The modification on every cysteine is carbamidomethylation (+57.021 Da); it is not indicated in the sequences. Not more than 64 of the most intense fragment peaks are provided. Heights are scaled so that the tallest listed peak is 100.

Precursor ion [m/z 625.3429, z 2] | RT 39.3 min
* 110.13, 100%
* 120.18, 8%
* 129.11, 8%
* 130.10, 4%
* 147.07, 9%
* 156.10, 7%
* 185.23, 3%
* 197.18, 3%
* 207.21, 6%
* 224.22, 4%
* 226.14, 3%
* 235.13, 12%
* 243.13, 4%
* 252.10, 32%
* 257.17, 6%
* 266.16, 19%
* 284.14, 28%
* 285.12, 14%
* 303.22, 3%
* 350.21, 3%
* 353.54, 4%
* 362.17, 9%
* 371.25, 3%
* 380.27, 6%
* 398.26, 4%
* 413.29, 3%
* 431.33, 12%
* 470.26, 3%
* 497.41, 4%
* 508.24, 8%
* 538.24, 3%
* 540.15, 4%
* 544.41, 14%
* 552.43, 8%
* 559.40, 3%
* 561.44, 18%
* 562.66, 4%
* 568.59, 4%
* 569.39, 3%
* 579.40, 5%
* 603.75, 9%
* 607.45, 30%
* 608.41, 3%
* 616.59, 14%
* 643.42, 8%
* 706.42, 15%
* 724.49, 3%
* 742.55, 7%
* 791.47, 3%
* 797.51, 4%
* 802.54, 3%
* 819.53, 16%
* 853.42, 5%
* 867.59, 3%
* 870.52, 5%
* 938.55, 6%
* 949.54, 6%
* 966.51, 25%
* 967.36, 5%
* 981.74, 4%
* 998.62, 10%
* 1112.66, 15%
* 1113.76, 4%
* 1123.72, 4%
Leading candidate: HNQQVVLFHK (99%)
Modifications: none
Chemical formula: C57H88N18O14
Monoisotopic mass: 1248.6727 Da
Mass error: -1.2 ppm
Intensity explained: 60%
Cleavages seen: 9 of 9
Residues whose order the peaks leave open: none
Interpreted peaks: 120.18 imm. F | 129.11 y1-H2O+ | 147.07 y1+ | 224.22 a2+ | 235.13 b2-NH3+ | 252.10 b2+ | 266.16 y2-H2O+ | 284.14 y2+ | 362.17 b3-H2O+ | 380.27 b3+ | 413.29 y3-H2O+ | 431.33 y3+ | 508.24 b4+ | 544.41 y4+ | 552.43 b9++ | 579.40 a5+ | 607.45 b5+ | 608.41 b5+ isotope | 616.59 precursor-H2O++ | 643.42 y5+ | 706.42 b6+ | 724.49 y6-H2O+ | 742.55 y6+ | 791.47 a7+ | 802.54 b7-NH3+ | 819.53 b7+ | 870.52 y7+ | 938.55 a8+ | 949.54 b8-NH3+ | 966.51 b8+ | 967.36 b8+ isotope | 998.62 y8+ | 1112.66 y9+ | 1113.76 y9+ isotope

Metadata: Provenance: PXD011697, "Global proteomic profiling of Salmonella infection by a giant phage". Biological source: Salmonella phage SPN3US. Sample details: material: cells; medium: M9CA medium with glucose. The proteins had been digested by trypsin. Mass spectrometer used: Orbitrap Fusion Lumos. Fragment m/z values are accurate only to about 0.5.